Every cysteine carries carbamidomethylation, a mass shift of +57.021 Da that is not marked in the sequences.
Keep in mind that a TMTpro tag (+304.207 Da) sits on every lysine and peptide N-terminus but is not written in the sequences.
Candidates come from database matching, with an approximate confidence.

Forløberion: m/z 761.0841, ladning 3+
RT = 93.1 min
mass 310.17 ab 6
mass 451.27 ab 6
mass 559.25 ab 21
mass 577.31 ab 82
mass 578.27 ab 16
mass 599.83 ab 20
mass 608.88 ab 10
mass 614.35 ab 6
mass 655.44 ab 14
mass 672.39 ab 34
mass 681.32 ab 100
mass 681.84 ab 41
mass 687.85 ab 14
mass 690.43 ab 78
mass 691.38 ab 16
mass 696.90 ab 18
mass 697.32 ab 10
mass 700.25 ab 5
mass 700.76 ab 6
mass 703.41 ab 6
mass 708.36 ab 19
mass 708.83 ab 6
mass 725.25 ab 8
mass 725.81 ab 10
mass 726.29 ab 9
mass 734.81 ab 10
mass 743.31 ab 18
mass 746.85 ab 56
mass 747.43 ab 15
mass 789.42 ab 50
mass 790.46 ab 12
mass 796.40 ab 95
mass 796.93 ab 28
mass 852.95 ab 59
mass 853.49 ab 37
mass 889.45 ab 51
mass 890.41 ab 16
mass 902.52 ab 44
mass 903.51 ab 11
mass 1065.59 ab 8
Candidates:
1. ELNDLPETYIVIPAAYR - fairly confident
Modifications: only the fixed ones | Chemical formula: C99[13C]7H166N22[15N]2O31 | Theoretical neutral mass: 2280.2326 Da | Mass error: -0.9 ppm | Matched intensity: 74% | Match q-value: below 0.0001 | Protein's organism: Streptomyces formicae | Measured neutral mass: 2280.230 Da | Residues whose order the peaks leave open: E1-L5, P6-T8, P13-R17
Fragment assignments: 559.25 y_5-H2O; 577.31 y_5; 578.27 y_5 isotope; 599.83 b_8-H2O++; 608.88 b_8++; 672.39 y_6-H2O; 681.32 b_9-H2O++; 687.85 y_12-H2O++; 690.43 y_6 or b_9++; 696.90 y_12++; 746.85 b_10++; 789.42 y_7; 790.46 y_7 isotope; 796.40 b_11++; 852.95 b_12++; 889.45 b_5; 890.41 b_5 isotope; 902.52 y_8; 903.51 y_8 isotope; 1065.59 y_9

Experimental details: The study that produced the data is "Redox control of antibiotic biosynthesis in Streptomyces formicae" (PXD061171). Sample species: Streptomyces formicae. Sample conditions: material: whole-cell biomass; medium: SFM agar; time: 5 days growth. The peptides come from proteins digested with trypsin. Run on Orbitrap Eclipse, fragmented with CID. Fragment m/z values are accurate only to about 0.5.